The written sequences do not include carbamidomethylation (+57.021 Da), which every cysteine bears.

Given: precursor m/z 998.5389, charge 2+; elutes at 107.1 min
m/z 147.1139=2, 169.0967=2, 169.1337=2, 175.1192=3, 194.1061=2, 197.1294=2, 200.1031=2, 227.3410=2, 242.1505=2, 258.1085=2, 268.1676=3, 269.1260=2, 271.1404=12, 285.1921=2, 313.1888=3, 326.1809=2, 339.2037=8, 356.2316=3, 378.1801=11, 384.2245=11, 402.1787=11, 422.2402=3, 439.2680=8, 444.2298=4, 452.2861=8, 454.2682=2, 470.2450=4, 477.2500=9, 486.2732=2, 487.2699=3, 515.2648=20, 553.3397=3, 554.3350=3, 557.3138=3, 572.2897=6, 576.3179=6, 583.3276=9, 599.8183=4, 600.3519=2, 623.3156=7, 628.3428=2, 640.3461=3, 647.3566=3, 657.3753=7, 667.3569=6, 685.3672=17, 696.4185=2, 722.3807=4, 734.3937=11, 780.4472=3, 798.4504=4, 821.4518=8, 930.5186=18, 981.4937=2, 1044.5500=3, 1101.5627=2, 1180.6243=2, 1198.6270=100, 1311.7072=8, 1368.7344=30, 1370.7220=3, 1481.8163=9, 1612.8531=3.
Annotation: 147.1139: y1, 169.1337: int(PV-CO), 197.1294: int(PV), 200.1031: int(GAA), 242.1505: b3, 268.1676: int(GLP), 269.1260: int(PGN), 271.1404: int(GAAA), 285.1921: a4, 313.1888: b4, 356.2316: a5, 378.1801: y3, 384.2245: b5, 454.2682: int(PVSAV), 477.2500: y4, 487.2699: a6, 515.2648: b6, 576.3179: y5, 599.8183: y12^2, 600.3519: a7, 628.3428: b7, 647.3566: y6, 657.3753: a8, 667.3569: b8-H2O, 685.3672: b8, 734.3937: y7, 780.4472: b9-H2O, 798.4504: b9, 930.5186: y9, 1044.5500: y10, 1101.5627: y11, 1180.6243: y12-H2O, 1198.6270: y12, 1311.7072: y13, 1368.7344: y14, 1481.8163: y15, 1612.8531: y16
Possible peptides:
- IGAAAMLGLPGNPVSAVVCAK	99%
Formula: C87H150N24O25S2
Calculated mass: 1995.0645 Da
Source protein: Molybdopterin molybdenumtransferase (Pden_2141, A1B3Y9)
Protein positions: 278-298
Protein's organism: Paracoccus denitrificans
Observed mass: 1995.063 Da
Residues whose order the peaks leave open: I1-A3, P13-V14, C19-A20

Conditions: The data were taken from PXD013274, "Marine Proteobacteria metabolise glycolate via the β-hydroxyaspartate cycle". Taxon: Paracoccus denitrificans PD1222. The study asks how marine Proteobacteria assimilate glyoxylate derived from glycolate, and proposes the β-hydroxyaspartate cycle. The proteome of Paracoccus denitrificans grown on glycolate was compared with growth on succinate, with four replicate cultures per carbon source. The digest was prepared with trypsin. Acquired on Q Exactive.